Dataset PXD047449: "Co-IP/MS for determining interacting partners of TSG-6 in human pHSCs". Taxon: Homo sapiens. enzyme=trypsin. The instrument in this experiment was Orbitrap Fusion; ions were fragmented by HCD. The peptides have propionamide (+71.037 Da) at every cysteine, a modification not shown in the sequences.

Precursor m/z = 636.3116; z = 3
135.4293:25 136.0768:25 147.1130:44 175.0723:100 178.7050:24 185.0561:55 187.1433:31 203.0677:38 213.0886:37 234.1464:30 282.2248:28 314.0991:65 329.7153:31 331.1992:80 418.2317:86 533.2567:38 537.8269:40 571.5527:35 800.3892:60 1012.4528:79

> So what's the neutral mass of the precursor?
1905.913 Da, from (m/z − 1.00728) × 3.

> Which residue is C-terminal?
K = lysine.

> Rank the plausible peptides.
DSEAQRLPDSFKDSPSK
Assignment confidence: 99%
Runners-up: nothing close

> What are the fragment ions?
y(1) at 147.1130, y(2) at 234.1464, y(3) at 331.1992, y(4) at 418.2317, y(5) at 533.2567, b(2) at 203.0677, b(7) at 800.3892, b(9) at 1012.4528, b(2)-H2O at 185.0561, b(3)-H2O at 314.0991, a(2) at 175.0723, PD internal at 213.0886

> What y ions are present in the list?
y1, y2, y3, y4 and y5.

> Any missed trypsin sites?
2; cleavage was missed after R6 and K12.